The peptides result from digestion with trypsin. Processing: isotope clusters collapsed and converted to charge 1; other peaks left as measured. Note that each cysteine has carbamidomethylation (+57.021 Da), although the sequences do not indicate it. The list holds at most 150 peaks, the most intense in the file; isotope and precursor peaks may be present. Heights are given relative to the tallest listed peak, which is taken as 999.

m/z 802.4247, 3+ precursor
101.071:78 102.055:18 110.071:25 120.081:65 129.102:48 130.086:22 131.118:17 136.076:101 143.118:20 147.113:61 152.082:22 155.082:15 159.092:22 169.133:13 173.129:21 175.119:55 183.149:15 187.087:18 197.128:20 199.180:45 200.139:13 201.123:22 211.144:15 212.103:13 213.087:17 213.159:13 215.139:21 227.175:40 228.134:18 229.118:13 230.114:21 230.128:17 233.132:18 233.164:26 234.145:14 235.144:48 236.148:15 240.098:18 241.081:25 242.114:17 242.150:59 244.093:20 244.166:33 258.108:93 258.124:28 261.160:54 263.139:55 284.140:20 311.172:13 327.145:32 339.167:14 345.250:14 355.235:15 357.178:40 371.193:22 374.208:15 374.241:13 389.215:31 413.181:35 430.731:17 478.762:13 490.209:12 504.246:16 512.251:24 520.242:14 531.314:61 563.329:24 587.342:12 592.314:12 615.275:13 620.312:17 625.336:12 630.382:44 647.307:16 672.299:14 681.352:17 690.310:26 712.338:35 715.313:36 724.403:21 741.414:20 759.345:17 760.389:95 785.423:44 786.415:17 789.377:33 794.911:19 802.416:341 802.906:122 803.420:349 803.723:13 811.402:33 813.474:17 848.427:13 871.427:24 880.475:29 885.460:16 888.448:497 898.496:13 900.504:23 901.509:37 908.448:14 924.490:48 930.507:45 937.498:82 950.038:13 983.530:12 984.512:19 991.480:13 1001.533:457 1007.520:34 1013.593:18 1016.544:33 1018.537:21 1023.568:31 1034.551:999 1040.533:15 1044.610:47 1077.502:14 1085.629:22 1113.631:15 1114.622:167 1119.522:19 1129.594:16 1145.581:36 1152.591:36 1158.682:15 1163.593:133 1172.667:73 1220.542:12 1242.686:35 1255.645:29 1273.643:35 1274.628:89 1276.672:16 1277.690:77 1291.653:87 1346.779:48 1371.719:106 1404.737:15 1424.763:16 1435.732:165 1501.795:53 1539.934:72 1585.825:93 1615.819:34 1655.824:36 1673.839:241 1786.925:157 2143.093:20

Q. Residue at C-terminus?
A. Lysine (K).

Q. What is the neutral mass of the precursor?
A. 2404.252 Da. Working: subtract the proton mass 1.00728 from the m/z, then multiply by 3.

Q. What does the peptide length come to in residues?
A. Residues: 21.

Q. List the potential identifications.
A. M(+15.99)LKEELQLLQEPGSYVGEVVK
Conf.: very high

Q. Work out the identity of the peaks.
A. 147.113 y1; 345.250 y3; 173.129 y3++; 531.314 y5; 630.382 y6; 880.475 y8; 937.498 y9; 1034.551 y10; 1163.593 y11; 1291.653 y12; 1404.737 y13; 647.307 b5; 760.389 b6; 888.448 b7; 1001.533 b8; 1114.622 b9; 1242.686 b10; 1371.719 b11; 129.102 y1-H2O; 130.086 y1-NH3; 1016.544 y10-H2O; 1145.581 y11-H2O; 1273.643 y12-H2O; 1274.628 y12-NH3; 197.128 b2-CH4SO; 871.427 b7-NH3; 983.530 b8-H2O; 984.512 b8-NH3; 233.132 a2; 155.082 PG internal; 199.180 LL-CO internal; 201.123 EV-CO internal; 227.175 LL internal; 229.118 EV internal; 230.114 QE-CO internal; 235.144 YV-CO internal; 240.098 QE-H2O internal; 242.114 PGS internal; 242.150 LQ internal; 258.108 QE internal; 263.139 YV internal; 355.235 LQL internal; 371.193 ELQ internal; 504.246 PGSYV internal; 101.071 Q immonium; 102.055 E immonium; 136.076 Y immonium; 236.148 YV-CO internal isotope

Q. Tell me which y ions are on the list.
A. y1, y3, y5, y6, y8, y9, y10, y11, y12 and y13.

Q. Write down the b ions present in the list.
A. b5, b6, b7, b8, b9, b10 and b11.